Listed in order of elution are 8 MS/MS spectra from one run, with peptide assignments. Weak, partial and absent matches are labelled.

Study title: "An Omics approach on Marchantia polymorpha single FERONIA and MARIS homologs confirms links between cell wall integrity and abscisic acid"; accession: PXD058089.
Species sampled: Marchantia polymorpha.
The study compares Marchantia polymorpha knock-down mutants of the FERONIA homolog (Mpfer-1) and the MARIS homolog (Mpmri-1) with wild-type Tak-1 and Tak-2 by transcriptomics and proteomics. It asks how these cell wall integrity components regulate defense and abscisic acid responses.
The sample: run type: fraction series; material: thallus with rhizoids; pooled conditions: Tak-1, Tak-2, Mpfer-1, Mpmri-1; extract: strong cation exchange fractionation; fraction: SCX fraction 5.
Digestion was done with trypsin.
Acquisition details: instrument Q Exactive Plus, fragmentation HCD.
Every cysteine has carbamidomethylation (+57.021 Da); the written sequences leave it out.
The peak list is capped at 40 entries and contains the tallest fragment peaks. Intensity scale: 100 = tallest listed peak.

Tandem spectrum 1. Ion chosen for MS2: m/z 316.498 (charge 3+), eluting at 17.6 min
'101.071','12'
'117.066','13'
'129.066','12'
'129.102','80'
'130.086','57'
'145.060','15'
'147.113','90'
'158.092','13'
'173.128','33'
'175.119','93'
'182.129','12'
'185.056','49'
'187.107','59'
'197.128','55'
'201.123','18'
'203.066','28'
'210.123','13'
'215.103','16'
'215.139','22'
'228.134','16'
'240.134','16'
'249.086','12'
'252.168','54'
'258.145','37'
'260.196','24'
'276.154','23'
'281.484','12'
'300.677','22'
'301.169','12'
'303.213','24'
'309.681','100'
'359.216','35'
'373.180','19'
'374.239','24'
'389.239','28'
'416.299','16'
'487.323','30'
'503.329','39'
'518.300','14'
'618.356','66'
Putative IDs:
  DDVDSLKR | 0.99
PTMs: none; Elemental formula: C38H66N12O16; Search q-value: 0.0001
Explained peaks:
'101.071','12' <?>
'117.066','13' <?>
'129.066','12' <?>
'129.102','80' <?>
'130.086','57' <?>
'145.060','15' <?>
'147.113','90' <?>
'158.092','13' <y1-NH3>
'173.128','33' <?>
'175.119','93' <y1>
'182.129','12' <?>
'185.056','49' <?>
'187.107','59' <?>
'197.128','55' <?>
'201.123','18' <?>
'203.066','28' <a2>
'210.123','13' <?>
'215.103','16' <?>
'215.139','22' <?>
'228.134','16' <?>
'240.134','16' <?>
'249.086','12' <?>
'252.168','54' <y4++>
'258.145','37' <?>
'260.196','24' <?>
'276.154','23' <?>
'281.484','12' <?>
'300.677','22' <y5-H2O++>
'301.169','12' <y5-NH3++>
'303.213','24' <y2>
'309.681','100' <y5++>
'359.216','35' <y6++>
'373.180','19' <?>
'374.239','24' <?>
'389.239','28' <?>
'416.299','16' <y3>
'487.323','30' <?>
'503.329','39' <y4>
'518.300','14' <?>
'618.356','66' <y5>

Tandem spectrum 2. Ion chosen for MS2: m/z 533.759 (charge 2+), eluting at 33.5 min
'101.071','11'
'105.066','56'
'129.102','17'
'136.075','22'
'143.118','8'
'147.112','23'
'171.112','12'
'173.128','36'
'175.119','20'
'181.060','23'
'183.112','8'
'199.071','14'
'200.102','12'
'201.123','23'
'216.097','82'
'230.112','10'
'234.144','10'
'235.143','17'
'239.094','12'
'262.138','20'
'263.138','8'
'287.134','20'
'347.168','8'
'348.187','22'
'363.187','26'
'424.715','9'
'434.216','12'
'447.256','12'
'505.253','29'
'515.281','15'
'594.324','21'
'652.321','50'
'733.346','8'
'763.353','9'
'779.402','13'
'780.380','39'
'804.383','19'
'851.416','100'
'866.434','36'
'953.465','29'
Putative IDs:
  VYAGTLDDGR | 0.90
PTMs: none; Elemental formula: C45H71N13O17; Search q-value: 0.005
Explained peaks:
'101.071','11' <?>
'105.066','56' <?>
'129.102','17' <?>
'136.075','22' <imm(Y)>
'143.118','8' <?>
'147.112','23' <?>
'171.112','12' <?>
'173.128','36' <?>
'175.119','20' <y1>
'181.060','23' <?>
'183.112','8' <?>
'199.071','14' <?>
'200.102','12' <?>
'201.123','23' <?>
'216.097','82' <?>
'230.112','10' <?>
'234.144','10' <?>
'235.143','17' <a2>
'239.094','12' <?>
'262.138','20' <?>
'263.138','8' <b2>
'287.134','20' <?>
'347.168','8' <y3>
'348.187','22' <?>
'363.187','26' <?>
'424.715','9' <?>
'434.216','12' <?>
'447.256','12' <?>
'505.253','29' <?>
'515.281','15' <?>
'594.324','21' <?>
'652.321','50' <?>
'733.346','8' <y7>
'763.353','9' <?>
'779.402','13' <?>
'780.380','39' <?>
'804.383','19' <y8>
'851.416','100' <?>
'866.434','36' <?>
'953.465','29' <?>
Probably co-isolated: LSSGQFVNSK, 2+, precursor 533.78. Ions: y1 147.112, b2 201.123, y2 234.144, y3 348.187, y4 447.256, y5 594.324, y7 779.402, y8 866.434, y9 953.465

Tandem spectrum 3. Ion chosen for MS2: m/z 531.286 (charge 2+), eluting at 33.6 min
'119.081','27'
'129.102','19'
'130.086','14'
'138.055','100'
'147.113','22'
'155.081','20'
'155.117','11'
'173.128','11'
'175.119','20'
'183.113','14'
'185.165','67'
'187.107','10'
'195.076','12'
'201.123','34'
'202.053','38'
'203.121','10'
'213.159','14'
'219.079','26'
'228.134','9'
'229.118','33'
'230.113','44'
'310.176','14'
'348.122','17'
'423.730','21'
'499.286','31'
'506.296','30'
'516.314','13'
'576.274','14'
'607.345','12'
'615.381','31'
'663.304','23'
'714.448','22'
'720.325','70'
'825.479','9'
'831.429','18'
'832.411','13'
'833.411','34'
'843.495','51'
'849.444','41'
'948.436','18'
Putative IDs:
  AM[Oxidation]EVVQQLK | 0.99
PTMs: oxidation on M2; Elemental formula: C45H80N12O15S; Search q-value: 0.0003
Explained peaks:
'119.081','27' <?>
'129.102','19' <y1-H2O>
'130.086','14' <y1-NH3>
'138.055','100' <?>
'147.113','22' <y1>
'155.081','20' <b2-CH4SO>
'155.117','11' <?>
'173.128','11' <?>
'175.119','20' <?>
'183.113','14' <?>
'185.165','67' <?>
'187.107','10' <?>
'195.076','12' <?>
'201.123','34' <?>
'202.053','38' <?>
'203.121','10' <?>
'213.159','14' <?>
'219.079','26' <b2>
'228.134','9' <?>
'229.118','33' <?>
'230.113','44' <?>
'310.176','14' <?>
'348.122','17' <b3>
'423.730','21' <?>
'499.286','31' <y4-NH3>
'506.296','30' <?>
'516.314','13' <y4>
'576.274','14' <?>
'607.345','12' <?>
'615.381','31' <y5>
'663.304','23' <?>
'714.448','22' <y6>
'720.325','70' <?>
'825.479','9' <y7-H2O>
'831.429','18' <?>
'832.411','13' <?>
'833.411','34' <?>
'843.495','51' <y7>
'849.444','41' <?>
'948.436','18' <?>
Probably co-isolated: LDLGSGENTR, 2+, precursor 531.26. Ions: y1 175.119, b2 229.118, y5 576.274, y6 663.304, y7 720.325, y8 833.411, y9 948.436

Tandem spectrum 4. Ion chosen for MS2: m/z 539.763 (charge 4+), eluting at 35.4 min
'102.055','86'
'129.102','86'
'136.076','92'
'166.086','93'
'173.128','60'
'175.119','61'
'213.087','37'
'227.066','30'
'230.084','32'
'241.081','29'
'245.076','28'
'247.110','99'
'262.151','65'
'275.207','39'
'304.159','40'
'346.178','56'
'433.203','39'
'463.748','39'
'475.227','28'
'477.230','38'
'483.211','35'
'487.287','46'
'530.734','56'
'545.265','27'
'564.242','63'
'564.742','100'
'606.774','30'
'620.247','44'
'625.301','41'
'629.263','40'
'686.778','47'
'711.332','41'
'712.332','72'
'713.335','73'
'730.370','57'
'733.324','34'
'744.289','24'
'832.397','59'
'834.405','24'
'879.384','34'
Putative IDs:
  QEEAEADKSELPVNEPDKK | 0.60
Explained peaks:
'102.055','86' <imm(E)>
'129.102','86' <y1-H2O>
'136.076','92' <?>
'166.086','93' <?>
'173.128','60' <?>
'175.119','61' <?>
'213.087','37' <?>
'227.066','30' <?>
'230.084','32' <?>
'241.081','29' <b2-NH3>
'245.076','28' <?>
'247.110','99' <?>
'262.151','65' <?>
'275.207','39' <y2>
'304.159','40' <?>
'346.178','56' <?>
'433.203','39' <?>
'463.748','39' <y8++>
'475.227','28' <?>
'477.230','38' <?>
'483.211','35' <?>
'487.287','46' <y4>
'530.734','56' <?>
'545.265','27' <?>
'564.242','63' <?>
'564.742','100' <?>
'606.774','30' <b11-H2O++>
'620.247','44' <?>
'625.301','41' <?>
'629.263','40' <?>
'686.778','47' <?>
'711.332','41' <?>
'712.332','72' <?>
'713.335','73' <y6-NH3>
'730.370','57' <y6>
'733.324','34' <?>
'744.289','24' <?>
'832.397','59' <?>
'834.405','24' <?>
'879.384','34' <?>

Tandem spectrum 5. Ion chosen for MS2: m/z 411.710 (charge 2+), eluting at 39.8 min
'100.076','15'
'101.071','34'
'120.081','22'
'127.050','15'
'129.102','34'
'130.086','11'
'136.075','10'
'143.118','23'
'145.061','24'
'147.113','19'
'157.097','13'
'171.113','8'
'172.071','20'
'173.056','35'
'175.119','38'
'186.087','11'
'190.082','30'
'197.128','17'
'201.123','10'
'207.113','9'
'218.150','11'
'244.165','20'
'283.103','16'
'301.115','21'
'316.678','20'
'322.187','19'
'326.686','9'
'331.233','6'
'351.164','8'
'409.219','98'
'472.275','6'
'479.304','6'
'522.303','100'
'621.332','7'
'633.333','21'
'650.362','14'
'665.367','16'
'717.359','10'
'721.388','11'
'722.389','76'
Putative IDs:
  DGQLSFR | 0.99
PTMs: none; Elemental formula: C35H55N11O12; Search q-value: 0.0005
Explained peaks:
'100.076','15' <?>
'101.071','34' <imm(Q)>
'120.081','22' <imm(F)>
'127.050','15' <?>
'129.102','34' <?>
'130.086','11' <?>
'136.075','10' <?>
'143.118','23' <?>
'145.061','24' <a2>
'147.113','19' <?>
'157.097','13' <?>
'171.113','8' <?>
'172.071','20' <?>
'173.056','35' <b2>
'175.119','38' <y1>
'186.087','11' <GQ internal>
'190.082','30' <?>
'197.128','17' <?>
'201.123','10' <LS internal>
'207.113','9' <?>
'218.150','11' <?>
'244.165','20' <?>
'283.103','16' <b3-H2O>
'301.115','21' <b3>
'316.678','20' <y5-H2O++>
'322.187','19' <y2>
'326.686','9' <?>
'331.233','6' <?>
'351.164','8' <?>
'409.219','98' <y3>
'472.275','6' <?>
'479.304','6' <?>
'522.303','100' <y4>
'621.332','7' <?>
'633.333','21' <y5-NH3>
'650.362','14' <y5>
'665.367','16' <?>
'717.359','10' <?>
'721.388','11' <?>
'722.389','76' <?>

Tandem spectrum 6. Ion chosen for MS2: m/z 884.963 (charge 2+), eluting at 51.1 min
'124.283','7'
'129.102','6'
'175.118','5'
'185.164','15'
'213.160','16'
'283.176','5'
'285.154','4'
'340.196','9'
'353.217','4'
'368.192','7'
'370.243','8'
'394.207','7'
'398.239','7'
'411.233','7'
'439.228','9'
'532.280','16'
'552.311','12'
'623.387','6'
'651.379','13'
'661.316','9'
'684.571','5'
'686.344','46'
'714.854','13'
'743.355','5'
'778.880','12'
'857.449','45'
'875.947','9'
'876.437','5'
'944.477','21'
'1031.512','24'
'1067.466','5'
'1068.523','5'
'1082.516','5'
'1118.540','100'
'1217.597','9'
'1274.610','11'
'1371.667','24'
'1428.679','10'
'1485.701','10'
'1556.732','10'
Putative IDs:
  VLAGGPGVSSSPVEGAQTR | 0.99
PTMs: none; Elemental formula: C74H125N23O27; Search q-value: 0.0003; Source protein: Uncharacterized protein (AXG93_1865s1280, A0A176WGB8)
Explained peaks:
'124.283','7' <?>
'129.102','6' <?>
'175.118','5' <y1>
'185.164','15' <a2>
'213.160','16' <b2>
'283.176','5' <?>
'285.154','4' <?>
'340.196','9' <?>
'353.217','4' <?>
'368.192','7' <?>
'370.243','8' <a5>
'394.207','7' <?>
'398.239','7' <b5>
'411.233','7' <?>
'439.228','9' <?>
'532.280','16' <y5>
'552.311','12' <b7>
'623.387','6' <a8>
'651.379','13' <b8>
'661.316','9' <y6>
'684.571','5' <?>
'686.344','46' <y14++>
'714.854','13' <y15++>
'743.355','5' <y16++>
'778.880','12' <y17++>
'857.449','45' <y8>
'875.947','9' <prec-H2O++>
'876.437','5' <prec-NH3++>
'944.477','21' <y9>
'1031.512','24' <y10>
'1067.466','5' <?>
'1068.523','5' <?>
'1082.516','5' <?>
'1118.540','100' <y11>
'1217.597','9' <y12>
'1274.610','11' <y13>
'1371.667','24' <y14>
'1428.679','10' <y15>
'1485.701','10' <y16>
'1556.732','10' <y17>

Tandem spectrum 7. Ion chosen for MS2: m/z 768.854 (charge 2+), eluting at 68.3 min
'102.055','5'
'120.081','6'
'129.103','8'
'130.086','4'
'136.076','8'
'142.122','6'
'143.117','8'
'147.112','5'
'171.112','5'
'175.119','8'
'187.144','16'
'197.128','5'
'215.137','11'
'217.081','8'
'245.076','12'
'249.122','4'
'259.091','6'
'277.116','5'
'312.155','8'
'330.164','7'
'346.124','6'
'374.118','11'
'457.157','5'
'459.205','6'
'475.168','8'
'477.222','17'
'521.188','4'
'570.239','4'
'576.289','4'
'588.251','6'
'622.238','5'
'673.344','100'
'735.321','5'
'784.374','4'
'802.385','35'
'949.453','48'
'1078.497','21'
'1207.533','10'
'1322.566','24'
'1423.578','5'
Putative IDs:
  LTDEEFEPVGNMR | 0.99
PTMs: none; Elemental formula: C65H101N17O24S; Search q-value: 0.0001
Explained peaks:
'102.055','5' <imm(E)>
'120.081','6' <imm(F)>
'129.103','8' <?>
'130.086','4' <?>
'136.076','8' <?>
'142.122','6' <?>
'143.117','8' <?>
'147.112','5' <?>
'171.112','5' <?>
'175.119','8' <y1>
'187.144','16' <a2>
'197.128','5' <b2-H2O>
'215.137','11' <b2>
'217.081','8' <TD internal>
'245.076','12' <DE internal>
'249.122','4' <EF-CO internal>
'259.091','6' <EE internal>
'277.116','5' <EF internal>
'312.155','8' <b3-H2O>
'330.164','7' <b3>
'346.124','6' <TDE internal>
'374.118','11' <DEE internal>
'457.157','5' <?>
'459.205','6' <b4>
'475.168','8' <TDEE internal>
'477.222','17' <y4>
'521.188','4' <DEEF internal>
'570.239','4' <b5-H2O>
'576.289','4' <y5>
'588.251','6' <b5>
'622.238','5' <?>
'673.344','100' <y6>
'735.321','5' <b6>
'784.374','4' <y7-H2O>
'802.385','35' <y7>
'949.453','48' <y8>
'1078.497','21' <y9>
'1207.533','10' <y10>
'1322.566','24' <y11>
'1423.578','5' <?>

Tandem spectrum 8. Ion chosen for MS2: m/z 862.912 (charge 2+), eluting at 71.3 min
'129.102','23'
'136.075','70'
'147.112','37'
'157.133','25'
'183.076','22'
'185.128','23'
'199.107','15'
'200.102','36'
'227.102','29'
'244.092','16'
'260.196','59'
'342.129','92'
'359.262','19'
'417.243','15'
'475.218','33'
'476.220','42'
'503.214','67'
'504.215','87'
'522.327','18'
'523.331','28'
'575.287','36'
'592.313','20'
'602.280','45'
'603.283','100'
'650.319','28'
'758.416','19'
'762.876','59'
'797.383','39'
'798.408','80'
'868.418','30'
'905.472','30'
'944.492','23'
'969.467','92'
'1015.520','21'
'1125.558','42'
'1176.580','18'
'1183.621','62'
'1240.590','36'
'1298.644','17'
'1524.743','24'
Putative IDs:
  IAGNEDGVTAFQM[Oxidation]DIK | 0.99
PTMs: oxidation on M13; Elemental formula: C73H117N19O27S; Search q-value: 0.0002
Explained peaks:
'129.102','23' <y1-H2O>
'136.075','70' <?>
'147.112','37' <y1>
'157.133','25' <a2>
'183.076','22' <?>
'185.128','23' <b2>
'199.107','15' <?>
'200.102','36' <?>
'227.102','29' <?>
'244.092','16' <?>
'260.196','59' <y2>
'342.129','92' <?>
'359.262','19' <?>
'417.243','15' <?>
'475.218','33' <?>
'476.220','42' <?>
'503.214','67' <?>
'504.215','87' <?>
'522.327','18' <?>
'523.331','28' <?>
'575.287','36' <?>
'592.313','20' <?>
'602.280','45' <?>
'603.283','100' <?>
'650.319','28' <y5>
'758.416','19' <?>
'762.876','59' <?>
'797.383','39' <y6>
'798.408','80' <?>
'868.418','30' <y7>
'905.472','30' <y8-CH4SO>
'944.492','23' <?>
'969.467','92' <y8>
'1015.520','21' <?>
'1125.558','42' <y10>
'1176.580','18' <y11-CH4SO>
'1183.621','62' <?>
'1240.590','36' <y11>
'1298.644','17' <?>
'1524.743','24' <?>
Probably co-isolated: AQPEDPAAWNNLGNVK, 2+, precursor 862.43. Ions: b2 200.102, y4 417.243, y7 758.416, y8 944.492, y11 1183.621, y12 1298.644, y14 1524.743